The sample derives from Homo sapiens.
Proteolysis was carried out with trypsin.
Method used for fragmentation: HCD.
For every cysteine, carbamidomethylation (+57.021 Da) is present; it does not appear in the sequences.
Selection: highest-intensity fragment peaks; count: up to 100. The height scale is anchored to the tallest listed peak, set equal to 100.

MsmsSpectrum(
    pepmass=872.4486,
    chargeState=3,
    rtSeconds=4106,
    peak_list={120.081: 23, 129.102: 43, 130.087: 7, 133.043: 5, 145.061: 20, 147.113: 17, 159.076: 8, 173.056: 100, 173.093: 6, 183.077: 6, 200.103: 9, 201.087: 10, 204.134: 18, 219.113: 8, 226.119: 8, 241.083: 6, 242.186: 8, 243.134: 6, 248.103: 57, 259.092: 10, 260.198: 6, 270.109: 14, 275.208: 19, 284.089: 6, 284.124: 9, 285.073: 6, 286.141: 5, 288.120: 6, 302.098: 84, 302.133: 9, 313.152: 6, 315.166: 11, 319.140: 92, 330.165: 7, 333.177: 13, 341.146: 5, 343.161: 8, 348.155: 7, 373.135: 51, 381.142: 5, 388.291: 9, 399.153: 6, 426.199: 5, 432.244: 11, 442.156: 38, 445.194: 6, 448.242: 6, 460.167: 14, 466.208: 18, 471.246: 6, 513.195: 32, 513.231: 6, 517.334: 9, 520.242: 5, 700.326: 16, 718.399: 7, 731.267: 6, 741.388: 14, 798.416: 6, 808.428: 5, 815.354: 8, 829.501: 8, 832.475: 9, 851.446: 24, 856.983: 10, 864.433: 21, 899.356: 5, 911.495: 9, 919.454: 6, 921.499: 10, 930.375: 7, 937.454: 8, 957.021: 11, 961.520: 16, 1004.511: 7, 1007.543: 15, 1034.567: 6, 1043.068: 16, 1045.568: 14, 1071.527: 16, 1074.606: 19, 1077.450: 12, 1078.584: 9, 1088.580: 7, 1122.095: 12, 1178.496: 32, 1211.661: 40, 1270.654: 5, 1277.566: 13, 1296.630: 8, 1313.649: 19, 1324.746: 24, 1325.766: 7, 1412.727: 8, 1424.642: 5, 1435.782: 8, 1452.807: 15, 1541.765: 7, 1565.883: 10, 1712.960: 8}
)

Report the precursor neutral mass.
2614.324 Da, obtained as 3 × (m/z − 1.00728).

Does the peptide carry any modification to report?
Yes. Mods: carbamylation on the N-terminus.

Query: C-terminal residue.
Lysine (K).

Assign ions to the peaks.
147.113 = y1, 275.208 = y2, 388.291 = y3, 517.334 = y4, 832.475 = y7, 961.520 = y8, 1074.606 = y9, 1211.661 = y10, 1324.746 = y11, 1452.807 = y12, 1565.883 = y13, 1712.960 = y14, 856.983 = y14++, 921.499 = y15++, 957.021 = y16++, 1007.543 = y17++, 1043.068 = y18++, 1078.584 = y19++, 1122.095 = y20++, 173.056 = b1, 302.098 = b2, 373.135 = b3, 460.167 = b4, 129.102 = y1-H2O, 130.087 = y1-NH3, 1435.782 = y12-NH3, 718.399 = y12-NH3++, 284.089 = b2-H2O, 442.156 = b4-H2O, 513.195 = b5-H2O, 145.061 = a1, 159.076 = internal AS, 173.093 = internal AT, 183.077 = internal EA-H2O, 201.087 = internal EA, 241.083 = internal EE-H2O, 242.186 = internal LK, 243.134 = internal LE, 259.092 = internal EE, 270.109 = internal EAS-H2O, 284.124 = internal TAE-H2O, 288.120 = internal EAS, 302.133 = internal TAE, 315.166 = internal AATA, 330.165 = internal LES, 348.155 = internal AEF, 445.194 = internal ESVE, 471.246 = internal VEEL, 120.081 = imm. F

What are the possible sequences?
* (carb)-EEASAATAEFLQLHLESVEELKK (99%)

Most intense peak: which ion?
The m/z 173.056 peak is b1, meaning the first residue (E), charge 1+.

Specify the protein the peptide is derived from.
Syntaxin-17 (STX17, P56962), residues 96 to 118.